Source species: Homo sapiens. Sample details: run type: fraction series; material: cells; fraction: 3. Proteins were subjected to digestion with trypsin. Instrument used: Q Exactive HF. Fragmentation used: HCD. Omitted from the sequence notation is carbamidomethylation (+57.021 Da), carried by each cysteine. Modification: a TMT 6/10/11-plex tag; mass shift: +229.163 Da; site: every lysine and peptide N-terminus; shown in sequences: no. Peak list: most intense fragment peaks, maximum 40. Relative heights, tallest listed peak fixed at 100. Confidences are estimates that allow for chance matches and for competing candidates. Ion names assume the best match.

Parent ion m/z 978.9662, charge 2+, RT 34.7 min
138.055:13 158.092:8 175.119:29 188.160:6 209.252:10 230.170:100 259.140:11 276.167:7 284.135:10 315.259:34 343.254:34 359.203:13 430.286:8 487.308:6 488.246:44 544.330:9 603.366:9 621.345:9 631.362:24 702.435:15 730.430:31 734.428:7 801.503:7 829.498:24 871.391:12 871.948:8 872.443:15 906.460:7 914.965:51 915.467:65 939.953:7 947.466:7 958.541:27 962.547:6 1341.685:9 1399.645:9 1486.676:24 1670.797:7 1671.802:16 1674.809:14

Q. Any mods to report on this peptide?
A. Yes. The peptide carries the following: oxidation on M9 and oxidation on M14.

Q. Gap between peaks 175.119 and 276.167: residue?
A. Gap of 101.048 observed, consistent with residue mass 101.048 for threonine (T).

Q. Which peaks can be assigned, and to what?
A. 158.092 y1-NH3, 175.119 y1, 230.170 cleaved tag, 259.140 y2-NH3, 276.167 y2, 315.259 a1, 343.254 b1, 359.203 y3-CH4SO, 430.286 b2, 487.308 b3, 488.246 y4-CH4SO, 544.330 b4, 603.366 a5, 631.362 b5, 702.435 a6, 730.430 b6, 801.503 a7, 829.498 b7, 958.541 b8, 1341.685 b12-CH4SO

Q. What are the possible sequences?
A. ISGGSVVEM[+15.9949]QGDEM[+15.9949]TR
Reliability: almost certain
Not ruled out: n/a

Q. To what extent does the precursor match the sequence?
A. Expected m/z 978.9638; deviation +2.4 ppm.

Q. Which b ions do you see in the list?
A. b1, b2, b3, b4, b5, b6, b7 and b8.